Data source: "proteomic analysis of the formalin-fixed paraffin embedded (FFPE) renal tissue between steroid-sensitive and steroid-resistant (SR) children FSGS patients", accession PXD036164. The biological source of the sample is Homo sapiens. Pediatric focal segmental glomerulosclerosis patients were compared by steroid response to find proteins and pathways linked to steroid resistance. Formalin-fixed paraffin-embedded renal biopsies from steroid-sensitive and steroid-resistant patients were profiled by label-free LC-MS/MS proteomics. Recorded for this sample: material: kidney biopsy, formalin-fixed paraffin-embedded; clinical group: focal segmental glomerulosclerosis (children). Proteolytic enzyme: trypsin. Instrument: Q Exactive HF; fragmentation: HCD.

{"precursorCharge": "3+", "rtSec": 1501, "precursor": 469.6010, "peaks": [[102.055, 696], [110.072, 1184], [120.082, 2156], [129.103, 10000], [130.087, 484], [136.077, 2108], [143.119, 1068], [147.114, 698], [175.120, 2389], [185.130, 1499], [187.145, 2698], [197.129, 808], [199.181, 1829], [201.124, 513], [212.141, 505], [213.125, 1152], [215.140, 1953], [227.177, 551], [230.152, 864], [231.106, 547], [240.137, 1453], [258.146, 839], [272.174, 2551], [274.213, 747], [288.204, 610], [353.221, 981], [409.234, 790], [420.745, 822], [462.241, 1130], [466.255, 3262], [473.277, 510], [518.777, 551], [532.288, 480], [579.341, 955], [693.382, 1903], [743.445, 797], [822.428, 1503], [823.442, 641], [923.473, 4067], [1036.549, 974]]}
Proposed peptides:
#1 [Carbamidomethyl]-VTLITENLGHPR (moderate, 70%)
Observed mass: 1405.781 Da
Peak annotations:
immonium E 102.055
immonium H 110.072
a1 129.103
y1 175.120
internal-TL-CO 187.145
internal-TL-H2O 197.129
internal-LI-CO 199.181
internal-TL 215.140
internal-LI 227.177
a2 230.152
b2-H2O 240.137
b2 258.146
y2 272.174
b3-H2O 353.221
y3 409.234
y8(2+) 462.241
y4 466.255
y5 579.341
y6 693.382
y7 822.428
y8 923.473
y9 1036.549